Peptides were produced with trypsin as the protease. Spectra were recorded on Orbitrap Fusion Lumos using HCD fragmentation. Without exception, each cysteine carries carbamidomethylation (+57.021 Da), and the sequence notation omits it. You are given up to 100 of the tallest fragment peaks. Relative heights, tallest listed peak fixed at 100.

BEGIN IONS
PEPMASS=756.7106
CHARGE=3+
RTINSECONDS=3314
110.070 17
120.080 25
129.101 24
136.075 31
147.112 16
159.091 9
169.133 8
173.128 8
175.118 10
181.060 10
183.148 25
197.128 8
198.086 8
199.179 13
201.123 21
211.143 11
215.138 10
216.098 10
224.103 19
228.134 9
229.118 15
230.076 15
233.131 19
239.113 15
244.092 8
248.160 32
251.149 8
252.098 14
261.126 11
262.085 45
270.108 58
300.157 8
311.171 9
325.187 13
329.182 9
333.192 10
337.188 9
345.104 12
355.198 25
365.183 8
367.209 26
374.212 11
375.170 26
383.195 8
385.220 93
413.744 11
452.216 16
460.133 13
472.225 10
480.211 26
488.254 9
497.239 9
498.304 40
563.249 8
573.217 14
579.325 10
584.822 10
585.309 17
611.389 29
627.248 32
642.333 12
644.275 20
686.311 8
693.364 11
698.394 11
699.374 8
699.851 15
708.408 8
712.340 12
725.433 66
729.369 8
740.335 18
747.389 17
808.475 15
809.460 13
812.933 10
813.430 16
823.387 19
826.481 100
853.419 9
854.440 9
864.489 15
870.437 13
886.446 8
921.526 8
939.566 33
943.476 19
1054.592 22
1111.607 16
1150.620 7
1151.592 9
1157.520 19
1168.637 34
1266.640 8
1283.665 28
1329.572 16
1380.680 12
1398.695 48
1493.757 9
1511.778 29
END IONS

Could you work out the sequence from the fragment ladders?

Precursor m/z 756.7106 at 3+ works out to 2267.110 Da neutral mass.

y ladder from the C-terminus, baseline water + proton = 19.018:
y1 147.112: +128.094 = K
y2 248.160: +101.048 = T
y3 385.220: +137.060 = H
y4 498.304: +113.084 = L/I
y5 611.389: +113.085 = L/I
y6 725.433: +114.044 = N
y7 826.481: +101.048 = T
y8 939.566: +113.085 = L/I
y9 1054.592: +115.026 = D
y10 1111.607: +57.015 = G
y11 1168.637: +57.030 = G
y12 1283.665: +115.028 = D
y13 1398.695: +115.030 = D
y14 1511.778: +113.083 = L/I
MH+ exceeds the last y ion by 756.34, corresponding to an unresolved gap

b series, reading in from the N-terminus, initial value a proton (1.007):
b? 270.108: +269.101 = an unresolved gap
b? 383.195: +113.087 = L/I
b? 497.239: +114.044 = N
b? 644.275: +147.036 = M(+15.99)
b? 870.437: +226.162 = tentatively L/I + L/I
b? 1157.520: +287.083 = an unresolved gap
b? 1329.572: +172.052 = a gap that may be D + G (this step gives no order)

The complement of y 1511.778 lies 113.07 from b 644.275: L/I

Putting the steps together: <gap 269.101>LNM[Oxidation]LLDDGGDLTNLLHTK. This is not a full sequence. L is written for L/I.

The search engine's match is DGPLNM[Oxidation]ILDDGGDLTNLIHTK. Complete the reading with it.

DGP accounts for the 269.101 gap (calc. 269.101).
The whole peptide comes to 2267.110 Da, against 2267.110 measured.

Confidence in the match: 99%
Fragment ions: {"y7": 826.481, "y3": 385.220, "y6": 725.433, "b3": 270.108, "y13": 1398.695, "int(NM[Oxidation])": 262.085, "y4": 498.304, "y11": 1168.637, "y8": 939.566, "y2": 248.160, "b6-17": 627.248, "y14": 1511.778, "y5": 611.389, "y12": 1283.665, "int(LNM[Oxidation])": 375.170, "b5-17": 480.211, "y3-18": 367.209, "a4": 355.198, "int(PL-28)": 183.148, "y1-18": 129.101, "y9": 1054.592, "int(LD-28)": 201.123, "b6": 644.275, "b11": 1157.520, "int(M[Oxidation]I-28)": 233.131, "y17^2": 943.476, "b7-17": 740.335, "H immonium": 110.070, "int(PLNM[Oxidation]I)": 585.309, "y14-18^2": 747.389, "y10": 1111.607, "y15^2 13C": 813.430, "y1": 147.112, "b13": 1329.572, "int(HT)": 239.113, "y13^2": 699.851, "y7-18": 808.475, "int(DGG)": 230.076, "int(LD)": 229.118, "b3-18": 252.098, "int(PLN)": 325.187, "b8": 870.437, "y7-17": 809.460, "int(DDGG)": 345.104, "y12^2": 642.333, "y13-18": 1380.680, "b7-64": 693.364, "y7^2": 413.744, "int(M[Oxidation]IL)": 374.212, "int(PLNM[Oxidation]IL)": 698.394, "int(PL)": 211.143, "int(M[Oxidation]I)": 261.126, "int(TN)": 216.098, "y15^2": 812.933, "y11^2": 584.822, "int(PLNM[Oxidation])": 472.225, "int(LT)": 215.138, "b5": 497.239, "int(LTN)": 329.182, "y11-17": 1151.592, "int(LTN-18)": 311.171, "int(LN)": 228.134, "y14-18": 1493.757, "int(LNM[Oxidation]I)": 488.254, "b8-17": 853.419, "b4-18": 365.183, "y16^2": 886.446, "y6-17": 708.408, "int(IH)": 251.149, "int(LT-18)": 197.128, "b4": 383.195, "int(TN-18)": 198.086, "y12-17": 1266.640, "y11-18": 1150.620}